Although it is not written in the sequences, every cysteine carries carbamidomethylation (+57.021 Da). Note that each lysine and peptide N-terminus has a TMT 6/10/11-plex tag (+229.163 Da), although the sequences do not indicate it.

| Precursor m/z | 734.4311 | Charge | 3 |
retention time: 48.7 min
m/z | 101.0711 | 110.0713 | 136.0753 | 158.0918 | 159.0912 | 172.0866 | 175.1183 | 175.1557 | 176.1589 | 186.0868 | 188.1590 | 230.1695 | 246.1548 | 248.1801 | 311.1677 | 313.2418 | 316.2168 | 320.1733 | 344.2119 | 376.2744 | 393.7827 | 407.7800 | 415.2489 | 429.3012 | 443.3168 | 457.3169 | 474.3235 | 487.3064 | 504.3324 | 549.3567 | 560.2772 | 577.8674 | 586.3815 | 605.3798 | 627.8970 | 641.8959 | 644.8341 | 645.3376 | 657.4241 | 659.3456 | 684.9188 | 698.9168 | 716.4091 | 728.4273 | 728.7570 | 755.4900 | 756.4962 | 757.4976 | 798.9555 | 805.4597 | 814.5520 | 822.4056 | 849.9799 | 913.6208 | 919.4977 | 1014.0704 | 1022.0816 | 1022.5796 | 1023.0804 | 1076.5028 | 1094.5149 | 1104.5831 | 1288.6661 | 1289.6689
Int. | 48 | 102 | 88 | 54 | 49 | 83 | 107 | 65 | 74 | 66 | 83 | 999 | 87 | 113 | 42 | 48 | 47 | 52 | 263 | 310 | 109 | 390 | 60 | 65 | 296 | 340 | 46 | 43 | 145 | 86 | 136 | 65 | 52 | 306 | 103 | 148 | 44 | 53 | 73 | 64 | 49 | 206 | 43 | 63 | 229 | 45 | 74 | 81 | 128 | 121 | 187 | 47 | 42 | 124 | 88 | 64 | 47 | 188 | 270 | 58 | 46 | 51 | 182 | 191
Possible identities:
- NLKVPSGQNAETQK	very high
Mods: only the fixed ones
Elemental formula: C87[13C]12H168N23[15N]3O29
Calculated mass: 2200.2784 Da
Error: -3.2 ppm
Bonds covered: 10 of 13
Protein: N-alpha-acetyltransferase 50 (Naa50, Q6PGB6)
Position in protein: 153-166
Precursor neutral mass: 2200.271 Da
Order taken from the database: L2-K3, P5-S6, A10-E11
Peak identities:
ion	m/z
immonium Q	101.0711
int. GQ-CO	158.0918
int. GQ	186.0868
intact tag	230.1695
a1	316.2168
b1	344.2119
y1	376.2744
b3^2	407.7800
a2	429.3012
b4^2	457.3169
y2-NH3	487.3064
y2	504.3324
b6^2	549.3567
b7^2	577.8674
y3	605.3798
b8^2	641.8959
y10^2	644.8341
y10^2 M+1	645.3376
b9^2	698.9168
y4-H2O	716.4091
precursor-H2O^3	728.4273
precursor-NH3^3	728.7570
b11^2	798.9555
y5	805.4597
b3	814.5520
b4	913.6208
y6	919.4977
y8	1104.5831
y10	1288.6661
y10 M+1	1289.6689

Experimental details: Species sampled: Mus musculus. The sample: material: CD4+ T cell blasts; extract: streptavidin affinity purification; mixed: p110δ-AviTag vs control pull-down, unstimulated vs TCR-stimulated. Proteins were proteolysed with trypsin. Instrument: Q Exactive Plus, HCD.